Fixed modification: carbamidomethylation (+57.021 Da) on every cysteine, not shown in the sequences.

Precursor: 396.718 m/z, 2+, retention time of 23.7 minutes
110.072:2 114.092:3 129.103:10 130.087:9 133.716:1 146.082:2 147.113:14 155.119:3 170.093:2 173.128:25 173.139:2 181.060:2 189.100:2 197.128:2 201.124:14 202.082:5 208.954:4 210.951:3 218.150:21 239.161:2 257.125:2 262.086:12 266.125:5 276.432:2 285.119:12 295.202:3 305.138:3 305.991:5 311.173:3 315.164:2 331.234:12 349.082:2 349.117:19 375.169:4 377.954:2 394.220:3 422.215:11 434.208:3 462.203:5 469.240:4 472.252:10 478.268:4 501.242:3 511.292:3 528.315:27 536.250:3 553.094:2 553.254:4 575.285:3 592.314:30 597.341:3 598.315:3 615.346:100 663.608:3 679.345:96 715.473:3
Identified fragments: y6-CH4SO 615.346, y6 679.345, y5 592.314, y5-CH4SO 528.315, a2 173.128, y2 218.150, internal SNM[Oxidation] 349.117, b2 201.124, y1 147.113, internal NM[Oxidation] 262.086, y3 331.234, y1-H2O 129.103, y1-NH3 130.087, b4 462.203, internal SN 202.082, y4 478.268, internal NM[Oxidation]I 375.169, b5 575.285, a4 434.208, b3 315.164
Best hit: ISNM[Oxidation]IAK (99%)
Mods: oxidation on M4
Elemental formula: C33H61N9O11S
Theoretical neutral mass: 791.4211 Da
Intensity explained: 77%
Source protein: Checkpoint protein HUS1 (HUS1, O60921)
Organism: Homo sapiens
Residues the ladder does not order: none

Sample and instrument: Source species: Homo sapiens. Enzymatic digestion was performed using trypsin. The peptide ions were fragmented by HCD.